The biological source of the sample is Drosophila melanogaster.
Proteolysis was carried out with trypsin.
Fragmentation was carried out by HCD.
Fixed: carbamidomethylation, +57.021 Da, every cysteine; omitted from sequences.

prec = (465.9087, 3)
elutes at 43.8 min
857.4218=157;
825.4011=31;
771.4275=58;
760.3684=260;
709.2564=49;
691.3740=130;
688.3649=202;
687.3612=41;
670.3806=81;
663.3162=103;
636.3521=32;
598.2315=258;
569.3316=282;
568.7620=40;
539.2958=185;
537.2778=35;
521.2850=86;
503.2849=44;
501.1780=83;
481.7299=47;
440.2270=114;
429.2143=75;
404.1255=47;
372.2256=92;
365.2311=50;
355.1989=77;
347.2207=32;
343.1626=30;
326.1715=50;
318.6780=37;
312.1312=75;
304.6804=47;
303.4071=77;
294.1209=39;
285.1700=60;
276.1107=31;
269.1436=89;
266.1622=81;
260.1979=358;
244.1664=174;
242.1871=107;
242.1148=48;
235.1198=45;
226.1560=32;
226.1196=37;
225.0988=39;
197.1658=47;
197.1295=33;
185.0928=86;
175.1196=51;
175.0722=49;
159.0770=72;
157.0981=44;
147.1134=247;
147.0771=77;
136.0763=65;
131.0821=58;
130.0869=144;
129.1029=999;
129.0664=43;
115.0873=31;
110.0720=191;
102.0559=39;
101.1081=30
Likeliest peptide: SSHKVPPCQDLK, 99%
PTMs: only the fixed ones | Chemical formula: C59H98N18O19S | Matched intensity: 60% | Backbone bonds with an ion: 9 of 11 | From protein: D.melanogaster coding region cloned by GAL4 enhancer trap line (Chchd3, Q24269) | Organism: Drosophila melanogaster | Cleavage: one end was not made by the enzyme | Residues whose order the peaks leave open: Q9-D10
Peaks accounted for: 147.1134 y1, 260.1979 y2, 503.2849 y4, 663.3162 y5, 760.3684 y6, 857.4218 y7, 429.2143 y7²⁺, 175.0722 b2, 312.1312 b3, 440.2270 b4, 539.2958 b5, 636.3521 b6, 318.6780 b6²⁺, 568.7620 b10²⁺, 129.1029 y1-H2O, 130.0869 y1-NH3, 242.1871 y2-H2O, 294.1209 b3-H2O, 521.2850 b5-H2O, 147.0771 a2, 365.2311 internal HKV, 404.1255 internal CQD, 501.1780 internal PCQD, 598.2315 internal PPCQD, 101.1081 imm K, 110.0720 imm H